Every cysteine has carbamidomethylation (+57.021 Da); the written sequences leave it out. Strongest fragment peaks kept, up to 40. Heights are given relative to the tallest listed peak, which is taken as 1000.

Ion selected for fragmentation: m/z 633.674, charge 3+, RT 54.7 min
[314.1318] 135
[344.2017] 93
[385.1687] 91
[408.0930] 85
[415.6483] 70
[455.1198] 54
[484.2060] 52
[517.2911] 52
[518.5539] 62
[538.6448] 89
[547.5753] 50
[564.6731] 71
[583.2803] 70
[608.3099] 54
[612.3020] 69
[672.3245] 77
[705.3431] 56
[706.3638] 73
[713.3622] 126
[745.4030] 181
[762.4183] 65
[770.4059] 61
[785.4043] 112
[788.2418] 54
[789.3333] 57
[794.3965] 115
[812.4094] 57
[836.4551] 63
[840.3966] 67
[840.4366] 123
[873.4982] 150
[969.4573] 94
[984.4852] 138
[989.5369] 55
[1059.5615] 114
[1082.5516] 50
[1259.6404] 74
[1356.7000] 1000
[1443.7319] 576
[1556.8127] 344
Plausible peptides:
1. TQIISPEAADKIDELQK (secure)
Modified residues: none
Molecular formula: C82H139N21O30
Theoretical neutral mass: 1897.9997 Da
Bond coverage: 8 of 16
Residues the ladder does not order: T1-I3, E7-A8, A9-D10, I12-D13, E14-K17
Assignments: 314.13 (SPE internal); 385.17 (SPEA internal); 517.29 (y4); 713.36 (y13-H2O 2+); 745.40 (y6); 770.41 (y14-NH3 2+); 840.44 (b8); 873.50 (y7); 1059.56 (y9); 1259.64 (y11); 1356.70 (y12); 1443.73 (y13); 1556.81 (y14)

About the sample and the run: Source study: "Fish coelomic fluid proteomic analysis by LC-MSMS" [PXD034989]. The protease here was trypsin. Data acquired on timsTOF Pro.